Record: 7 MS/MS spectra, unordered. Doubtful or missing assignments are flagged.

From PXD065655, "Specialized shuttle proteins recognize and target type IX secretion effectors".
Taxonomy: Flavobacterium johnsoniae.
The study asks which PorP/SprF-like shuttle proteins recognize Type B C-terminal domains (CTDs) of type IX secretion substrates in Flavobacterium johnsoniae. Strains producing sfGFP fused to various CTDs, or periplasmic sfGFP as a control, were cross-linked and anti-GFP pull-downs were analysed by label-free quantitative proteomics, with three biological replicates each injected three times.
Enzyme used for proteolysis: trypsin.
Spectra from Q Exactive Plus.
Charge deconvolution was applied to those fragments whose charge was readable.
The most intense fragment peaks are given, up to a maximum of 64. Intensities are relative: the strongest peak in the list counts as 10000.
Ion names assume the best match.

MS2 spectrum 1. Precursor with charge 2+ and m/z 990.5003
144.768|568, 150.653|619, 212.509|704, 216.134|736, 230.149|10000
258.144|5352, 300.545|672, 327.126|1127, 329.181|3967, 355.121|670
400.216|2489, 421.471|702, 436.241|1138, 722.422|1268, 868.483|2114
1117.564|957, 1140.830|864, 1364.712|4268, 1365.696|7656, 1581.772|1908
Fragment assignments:
- 230.15: a2+
- 258.14: b2+
- 329.18: b3+
- 400.22: b4+
- 436.24: y4+
- 868.48: y8+
- 1364.71: y13+
Best hit: [Carbamidomethyl]-TVAATDPNDGIFATISTTK
How sure: 40%

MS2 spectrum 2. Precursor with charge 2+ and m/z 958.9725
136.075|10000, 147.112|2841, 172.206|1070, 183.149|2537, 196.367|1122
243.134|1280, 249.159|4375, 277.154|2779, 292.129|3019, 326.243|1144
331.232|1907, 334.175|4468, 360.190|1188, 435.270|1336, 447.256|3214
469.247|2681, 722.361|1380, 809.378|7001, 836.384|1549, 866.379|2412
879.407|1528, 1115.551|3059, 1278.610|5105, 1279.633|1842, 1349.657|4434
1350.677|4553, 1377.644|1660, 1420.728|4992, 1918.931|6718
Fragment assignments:
- 136.08: immonium Y
- 147.11: y1+
- 249.16: a2+
- 277.15: b2+
- 292.13: internal GYA
- 331.23: y3+
- 334.18: b3+
- 1115.55: y10+
- 1278.61: y11+
- 1349.66: y12+
- 1420.73: y13+
Best hit: YLGYAAYENGNVD[Carbamidomethyl]VAIK
How sure: 40%
Lower-ranked matches: YLGYAAYE[Carbamidomethyl]NGNVDVAIK (30%)

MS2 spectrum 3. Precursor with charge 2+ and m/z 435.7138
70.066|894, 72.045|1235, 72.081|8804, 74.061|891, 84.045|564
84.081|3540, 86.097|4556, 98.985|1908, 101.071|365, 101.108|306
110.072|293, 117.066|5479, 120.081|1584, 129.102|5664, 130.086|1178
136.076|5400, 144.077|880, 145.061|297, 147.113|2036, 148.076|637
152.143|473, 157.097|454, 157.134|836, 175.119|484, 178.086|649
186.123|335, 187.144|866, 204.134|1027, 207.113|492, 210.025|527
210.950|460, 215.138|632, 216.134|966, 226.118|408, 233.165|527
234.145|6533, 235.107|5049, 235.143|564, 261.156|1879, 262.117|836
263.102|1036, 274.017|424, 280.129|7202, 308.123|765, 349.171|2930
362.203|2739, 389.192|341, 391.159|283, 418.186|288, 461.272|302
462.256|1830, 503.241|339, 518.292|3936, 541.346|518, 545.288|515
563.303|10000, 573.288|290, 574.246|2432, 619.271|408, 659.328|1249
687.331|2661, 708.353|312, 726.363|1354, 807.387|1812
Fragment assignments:
- 74.06: immonium T
- 84.08: immonium K-NH3
- 86.10: immonium L/I
- 101.11: immonium K
- 117.07: a1+
- 129.10: y1-H2O+
- 130.09: y1-NH3+
- 136.08: immonium Y
- 145.06: b1+
- 147.11: y1+
- 187.14: internal TL-CO
- 215.14: internal TL
- 216.13: y2-H2O+
- 234.15: y2+
- 280.13: a2+
- 308.12: b2+
- 349.17: y3+
- 391.16: b3-H2O+
- 462.26: y4+
- 545.29: y5-H2O+
- 563.30: y5+
- 619.27: b5-H2O+
- 708.35: y6-H2O+
- 726.36: y6+
Best hit: [Carbamidomethyl]-SYTLDSK
How sure: 80%

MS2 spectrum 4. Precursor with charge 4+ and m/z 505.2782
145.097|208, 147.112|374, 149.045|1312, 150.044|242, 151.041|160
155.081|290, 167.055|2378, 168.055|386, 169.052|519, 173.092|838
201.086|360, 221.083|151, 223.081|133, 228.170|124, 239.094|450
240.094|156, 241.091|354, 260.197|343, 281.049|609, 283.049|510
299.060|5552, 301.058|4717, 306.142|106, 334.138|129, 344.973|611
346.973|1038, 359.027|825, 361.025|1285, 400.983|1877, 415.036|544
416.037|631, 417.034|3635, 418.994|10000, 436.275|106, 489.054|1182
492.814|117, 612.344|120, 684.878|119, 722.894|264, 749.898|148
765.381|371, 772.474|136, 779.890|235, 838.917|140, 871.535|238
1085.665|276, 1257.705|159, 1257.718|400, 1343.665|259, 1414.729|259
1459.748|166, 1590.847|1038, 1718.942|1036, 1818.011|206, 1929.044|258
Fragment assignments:
- 147.11: y1+
- 173.09: a2+
- 201.09: b2+
- 260.20: y2+
- 436.28: y7++
- 492.81: y8++
- 772.47: y6+
- 871.54: y7+
- 1085.67: y9+
- 1257.72: y11+
- 1590.85: y13+
- 1718.94: y14+
- 1818.01: y15+
- 1929.04: y16-H2O+
Best hit: AEVKFE[Carbamidomethyl]GDTLVNRIELK
How sure: 20%
Lower-ranked matches: AEVKFEGD[Carbamidomethyl]TLVNRIELK (15%)

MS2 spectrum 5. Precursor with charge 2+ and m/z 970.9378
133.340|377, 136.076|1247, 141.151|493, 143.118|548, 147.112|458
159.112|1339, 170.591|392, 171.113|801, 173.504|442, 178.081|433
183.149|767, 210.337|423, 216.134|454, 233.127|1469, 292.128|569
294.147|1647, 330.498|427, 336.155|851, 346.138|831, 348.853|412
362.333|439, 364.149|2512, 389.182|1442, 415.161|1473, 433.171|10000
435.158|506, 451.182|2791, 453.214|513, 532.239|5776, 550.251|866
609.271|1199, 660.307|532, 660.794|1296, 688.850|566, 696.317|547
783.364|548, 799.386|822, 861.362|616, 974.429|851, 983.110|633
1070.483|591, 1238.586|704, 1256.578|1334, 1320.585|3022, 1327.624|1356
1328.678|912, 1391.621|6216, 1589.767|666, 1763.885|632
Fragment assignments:
- 143.12: internal VA-CO
- 147.11: y1+
- 171.11: internal VA
- 294.15: y2+
- 336.16: a3+
- 346.14: b3-H2O+
- 364.15: b3+
- 433.17: b4-H2O+
- 451.18: b4+
- 532.24: b5-H2O+
- 550.25: b5+
- 609.27: y4+
- 660.31: b7-H2O+
- 660.79: y11++
- 696.32: y12++
- 861.36: y6+
- 974.43: y7+
- 1256.58: y11-CH4SO+
- 1320.59: y11+
- 1327.62: y12-CH4SO+
- 1391.62: y12+
Best hit: [Formyl]-STFSVAGTSTLHDWEM[Oxidation]K
How sure: 85%
Chemical formula: C84H125N21O30S; Monoisotopic mass: 1939.8622 Da; Explained intensity: 69%; Stretches of unproven order: S1-F3, G7-T10, H12-D13, W14-E15

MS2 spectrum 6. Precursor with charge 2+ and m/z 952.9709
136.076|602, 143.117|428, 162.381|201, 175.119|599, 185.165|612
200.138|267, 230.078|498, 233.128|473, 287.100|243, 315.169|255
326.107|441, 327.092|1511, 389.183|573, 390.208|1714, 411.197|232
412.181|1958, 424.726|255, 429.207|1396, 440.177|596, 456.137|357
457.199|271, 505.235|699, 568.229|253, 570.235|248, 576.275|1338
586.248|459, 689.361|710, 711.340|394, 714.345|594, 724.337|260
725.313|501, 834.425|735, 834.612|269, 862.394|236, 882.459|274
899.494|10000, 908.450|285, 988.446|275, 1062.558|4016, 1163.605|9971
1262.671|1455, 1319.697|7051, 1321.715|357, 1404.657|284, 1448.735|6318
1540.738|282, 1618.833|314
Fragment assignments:
- 136.08: immonium Y
- 175.12: y1+
- 230.08: b2+
- 287.10: b3+
- 326.11: b4-H2O+
- 327.09: b4-NH3+
- 390.21: y3+
- 429.21: a5+
- 440.18: b5-NH3+
- 457.20: b5+
- 505.24: y4+
- 568.23: b6-H2O+
- 576.28: y5+
- 586.25: b6+
- 689.36: y6+
- 724.34: b8-H2O+
- 725.31: b8-NH3+
- 882.46: y8-NH3+
- 899.49: y8+
- 988.45: b10-H2O+
- 1062.56: y9+
- 1163.61: y10+
- 1262.67: y11+
- 1319.70: y12+
- 1448.74: y13+
- 1618.83: y15+
Best hit: NN[Deamidated]GGIEGVTYPILADTNR
How sure: 98%
Chemical formula: C81H129N23O30; Monoisotopic mass: 1903.9276 Da; Explained intensity: 85%; Stretches of unproven order: N1-N2, G4-I5, P11-I12, T16-N17

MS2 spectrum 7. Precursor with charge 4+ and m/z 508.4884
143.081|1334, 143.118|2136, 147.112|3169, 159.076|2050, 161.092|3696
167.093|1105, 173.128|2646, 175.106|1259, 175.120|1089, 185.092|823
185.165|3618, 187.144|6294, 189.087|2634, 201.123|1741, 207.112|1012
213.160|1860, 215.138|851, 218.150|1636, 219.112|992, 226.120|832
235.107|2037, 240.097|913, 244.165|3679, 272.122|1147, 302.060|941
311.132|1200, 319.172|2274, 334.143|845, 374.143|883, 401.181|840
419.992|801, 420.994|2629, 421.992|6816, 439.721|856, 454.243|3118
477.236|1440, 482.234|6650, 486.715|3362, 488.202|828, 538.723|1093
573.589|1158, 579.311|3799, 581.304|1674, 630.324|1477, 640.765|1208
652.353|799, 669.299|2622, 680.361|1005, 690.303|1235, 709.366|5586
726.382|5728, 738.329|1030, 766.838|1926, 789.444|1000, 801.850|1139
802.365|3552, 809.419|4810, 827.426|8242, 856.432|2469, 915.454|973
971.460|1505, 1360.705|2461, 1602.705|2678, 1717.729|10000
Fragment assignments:
- 173.13: a2+
- 175.12: y1+
- 201.12: b2+
- 319.17: y3+
- 482.23: y4+
- 581.30: y5+
- 669.30: y12++
- 690.30: b13++
- 709.37: y7+
- 801.85: y15++
- 856.43: y8+
- 971.46: y9+
- 1602.71: y15+
- 1717.73: y16+
Best hit: VTLDAGHGDH[Carbamidomethyl]DFGAVYSGR
How sure: 35%
Lower-ranked matches: VTLDAGHGD[Carbamidomethyl]HDFGAVYSGR (35%)